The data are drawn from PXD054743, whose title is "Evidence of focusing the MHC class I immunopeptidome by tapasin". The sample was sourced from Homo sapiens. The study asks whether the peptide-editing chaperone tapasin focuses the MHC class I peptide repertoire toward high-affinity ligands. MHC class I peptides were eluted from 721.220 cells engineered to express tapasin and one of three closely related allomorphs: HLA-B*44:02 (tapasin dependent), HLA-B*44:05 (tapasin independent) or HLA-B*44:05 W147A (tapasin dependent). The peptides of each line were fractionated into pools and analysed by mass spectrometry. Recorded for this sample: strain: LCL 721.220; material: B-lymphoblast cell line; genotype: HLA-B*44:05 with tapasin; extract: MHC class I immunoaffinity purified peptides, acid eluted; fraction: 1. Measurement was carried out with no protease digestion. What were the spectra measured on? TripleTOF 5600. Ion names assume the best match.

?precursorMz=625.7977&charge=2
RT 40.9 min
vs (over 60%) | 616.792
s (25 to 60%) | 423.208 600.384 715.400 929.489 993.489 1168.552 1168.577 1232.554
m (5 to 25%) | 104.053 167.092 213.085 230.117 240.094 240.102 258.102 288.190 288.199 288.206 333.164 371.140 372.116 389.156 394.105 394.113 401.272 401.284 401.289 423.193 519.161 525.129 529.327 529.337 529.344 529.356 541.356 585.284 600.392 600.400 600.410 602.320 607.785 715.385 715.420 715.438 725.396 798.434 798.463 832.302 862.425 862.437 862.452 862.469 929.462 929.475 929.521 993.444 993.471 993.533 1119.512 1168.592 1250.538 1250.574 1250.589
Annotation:
- 616.792: p-H2O²⁺
- 715.400: y6
- 929.489: y8-CH4SO
- 993.489: y8
- 600.384: y5
- 423.208: y7-NH3²⁺
- 862.452: y7
- 1250.589: p
- 401.289: y3
- 529.344: y4
- 1119.512: b9
- 288.206: y2
- 230.117: a2
- 394.113: int MM(ox)D
- 372.116: b3-NH3
- 519.161: b4-NH3
- 371.140: b3-H2O
- 389.156: b3
- 104.053: M immonium
- 240.094: b2-H2O
- 832.302: b7-H2O
Putative peptide: QEMM(ox)DAQLRL
ID confidence: near certain
Alternatives: -
Chemical formula: C50H87N15O18S2; Mass error: +1.1 ppm; Matched intensity: 41%; Cleavages seen: 8 of 9; From protein: NADH dehydrogenase [ubiquinone] 1 beta subcomplex subunit 7 (NDUFB7, P17568); Species: Homo sapiens; Neutral mass: 1249.581 Da; Order taken from the database: Q1-E2